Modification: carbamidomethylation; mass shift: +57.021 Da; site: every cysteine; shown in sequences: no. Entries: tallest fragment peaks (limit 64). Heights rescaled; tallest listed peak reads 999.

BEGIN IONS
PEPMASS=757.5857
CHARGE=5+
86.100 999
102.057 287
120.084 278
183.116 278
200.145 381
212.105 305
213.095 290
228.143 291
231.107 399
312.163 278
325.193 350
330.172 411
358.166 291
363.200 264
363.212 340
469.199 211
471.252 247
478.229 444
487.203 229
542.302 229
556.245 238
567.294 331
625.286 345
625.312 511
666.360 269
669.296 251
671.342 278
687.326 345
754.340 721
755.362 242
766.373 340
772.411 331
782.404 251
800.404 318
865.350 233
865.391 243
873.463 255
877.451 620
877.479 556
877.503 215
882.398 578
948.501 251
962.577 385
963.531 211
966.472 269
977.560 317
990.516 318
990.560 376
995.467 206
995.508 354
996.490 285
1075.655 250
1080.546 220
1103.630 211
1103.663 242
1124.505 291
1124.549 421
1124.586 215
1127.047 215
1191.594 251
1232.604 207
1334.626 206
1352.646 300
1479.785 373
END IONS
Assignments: b2-H2O (183.116), y4-NH3(2+) (231.107), b3 (330.172), y3 (363.200), y4 (478.229), int ELED (487.203), int PSRPE (567.294), y5 (625.286), int PSRPEV (666.360), b6-H2O (669.296), b6 (687.326), y6 (754.340), a7 (772.411), b7-H2O (782.404), b7 (800.404), y7 (882.398), y8 (995.467), y26(3+) (995.508), y9 (1124.505), y11-H2O (1334.626), y11 (1352.646), b13 (1479.785)
Ranking:
1) LSELEDLLPSRPEVPNIIGETEEVELQEFDSTR | 0.90
Modified residues: none | Elemental formula: C164H263N41O61 | Calculated mass: 3782.8738 Da | Precursor error: +4.8 ppm | Backbone bonds with an ion: 12 of 32 | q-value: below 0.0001 | Observed mass: 3782.892 Da | Stretches of unproven order: L1-E3, L4-D6, L8-E13, V14-E22, E23-V24, S31-R33

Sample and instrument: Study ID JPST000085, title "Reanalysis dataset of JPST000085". Species: Homo sapiens. Deep single-shot proteome profiling of a human induced pluripotent stem cell line using a two-meter monolithic silica C18 capillary column without prefractionation. There are no experimental groups; runs appear to be repeated analyses of three samples. Recorded for this sample: strain: 585A1 induced pluripotent stem cell line; material: cells. Proteins were cut into peptides with trypsin. MS/MS acquired on TripleTOF 5600.